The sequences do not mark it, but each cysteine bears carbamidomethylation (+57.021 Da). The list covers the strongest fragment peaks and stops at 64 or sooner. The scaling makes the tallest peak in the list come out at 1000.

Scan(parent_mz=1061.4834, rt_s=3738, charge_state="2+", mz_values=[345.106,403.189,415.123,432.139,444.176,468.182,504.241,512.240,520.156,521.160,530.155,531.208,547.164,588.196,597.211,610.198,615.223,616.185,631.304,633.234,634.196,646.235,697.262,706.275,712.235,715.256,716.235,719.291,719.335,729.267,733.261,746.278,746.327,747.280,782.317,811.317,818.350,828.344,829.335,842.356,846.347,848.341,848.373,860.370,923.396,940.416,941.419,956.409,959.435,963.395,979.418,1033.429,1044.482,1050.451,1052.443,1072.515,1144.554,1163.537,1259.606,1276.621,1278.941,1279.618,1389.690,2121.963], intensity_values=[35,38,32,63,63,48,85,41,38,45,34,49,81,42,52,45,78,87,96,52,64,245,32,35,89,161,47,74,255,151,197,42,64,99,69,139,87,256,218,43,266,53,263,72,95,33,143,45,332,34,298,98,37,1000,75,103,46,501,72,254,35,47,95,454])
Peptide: VNDDSDSIIIAMESQNQDK [confident]
PTMs: none | Elemental formula: C85H140N24O37S | Precursor error: -0.4 ppm | Share of listed intensity explained: 71% | Bonds covered: 11 of 18 | Precursor neutral mass: 2120.952 Da
Assignments: y4 (504.241), y6 (719.335), y7 (848.373), y8 (979.418), y9 (1050.451), y10 (1163.537), y11 (1276.621), y12 (1389.690), b4 (444.176), b5 (531.208), b6 (646.235), b7 (733.261), b8 (846.347), b9 (959.435), b10 (1072.515), y9-NH3 (1033.429), y11-NH3 (1259.606), b7-H2O (715.256), b7-NH3 (716.235), b8-H2O (828.344), b8-NH3 (829.335), b9-H2O (941.419), a8 (818.350), precursor (2121.963), internal NDD (345.106), internal NDDS (432.139)

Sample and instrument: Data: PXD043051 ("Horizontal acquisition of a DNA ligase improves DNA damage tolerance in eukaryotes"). The sample was sourced from Adineta vaga. The sample: material: whole animal soluble protein extract. The proteins had been digested by trypsin. The experiment used timsTOF Pro as its mass spectrometer.